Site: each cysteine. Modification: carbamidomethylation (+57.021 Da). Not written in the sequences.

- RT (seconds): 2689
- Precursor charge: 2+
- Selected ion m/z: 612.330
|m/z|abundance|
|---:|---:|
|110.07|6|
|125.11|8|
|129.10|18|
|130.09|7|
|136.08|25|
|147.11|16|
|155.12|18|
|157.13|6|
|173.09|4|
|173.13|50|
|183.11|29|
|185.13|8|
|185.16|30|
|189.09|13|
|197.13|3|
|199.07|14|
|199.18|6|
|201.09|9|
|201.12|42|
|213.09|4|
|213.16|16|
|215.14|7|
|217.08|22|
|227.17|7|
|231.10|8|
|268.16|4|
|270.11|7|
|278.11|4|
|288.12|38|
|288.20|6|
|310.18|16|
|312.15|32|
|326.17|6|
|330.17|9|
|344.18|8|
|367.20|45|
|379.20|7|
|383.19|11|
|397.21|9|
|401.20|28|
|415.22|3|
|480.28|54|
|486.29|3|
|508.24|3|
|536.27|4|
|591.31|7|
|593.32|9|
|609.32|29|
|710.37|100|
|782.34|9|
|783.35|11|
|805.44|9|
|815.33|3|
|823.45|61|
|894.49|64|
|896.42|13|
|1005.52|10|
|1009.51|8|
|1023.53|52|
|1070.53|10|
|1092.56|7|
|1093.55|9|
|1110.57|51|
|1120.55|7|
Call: LSEALTELGYK
Confidence: 0.99
Modifications: none | Formula: C55H90N12O19 | Theoretical neutral mass: 1222.6445 Da | From protein: Serine hydroxymethyltransferase, cytosolic (SHMT1, P34896) | Protein positions: 338-348 | Measured neutral mass: 1222.645 Da
Annotation: y1 = 147.11; y2 = 310.18; y3 = 367.20; y4 = 480.28; y5 = 609.32; y6 = 710.37; y7 = 823.45; y8 = 894.49; y9 = 1023.53; y10 = 1110.57; b2 = 201.12; b3 = 330.17; b4 = 401.20; y1-H2O = 129.10; y1-NH3 = 130.09; y5-H2O = 591.31; y7-H2O = 805.44; y9-H2O = 1005.52; y10-H2O = 1092.56; y10-NH3 = 1093.55; b2-H2O = 183.11; b3-H2O = 312.15; b4-H2O = 383.19; a2 = 173.13; AL-CO internal = 157.13; EA-CO internal = 173.09; AL internal = 185.13; SE-CO internal = 189.09; LT-H2O internal = 197.13; SE-H2O internal = 199.07; EA internal = 201.09; TE-H2O internal = 213.09; LT internal = 215.14; SE internal = 217.08; TE internal = 231.10; SEA-H2O internal = 270.11; SEA internal = 288.12; LTE-H2O internal = 326.17; LTE internal = 344.18; EALT internal = 415.22; immonium Y = 136.08

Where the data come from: The specimen is from Homo sapiens. Fragmentation used: HCD.